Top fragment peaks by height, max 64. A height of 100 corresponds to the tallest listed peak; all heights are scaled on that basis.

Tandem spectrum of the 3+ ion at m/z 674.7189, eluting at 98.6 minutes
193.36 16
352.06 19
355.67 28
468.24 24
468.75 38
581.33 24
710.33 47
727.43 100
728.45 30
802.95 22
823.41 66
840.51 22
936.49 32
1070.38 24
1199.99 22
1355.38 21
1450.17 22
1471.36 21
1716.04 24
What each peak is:
355.67	b_7++
468.24	int. PGLAE
468.75	b_9++
581.33	int. PGLAEI
710.33	b_7+
727.43	y_7+
823.41	b_8+
840.51	y_8+
936.49	b_9+
Suggested sequence: HSYPPGAILVFLPGLAEIK
Match confidence: highly likely, 90%
Molecular formula: C98H152N22O24 | Calculated mass: 2021.1350 Da | Precursor mass error: -0.1 ppm | Intensity explained: 63% | Backbone bonds with an ion: 5 of 18 | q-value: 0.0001 | Organism: Homo sapiens

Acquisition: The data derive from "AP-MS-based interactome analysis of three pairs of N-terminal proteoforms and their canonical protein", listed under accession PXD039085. Origin (species): Homo sapiens. Recorded for this sample: strain: HEK293T; material: cells (anti-FLAG pull-down from lysate); treatment: bait PAIP1-FLAG canonical (full-length). The enzyme used for digestion was trypsin. Fragmentation by HCD; spectra measured on Q Exactive HF.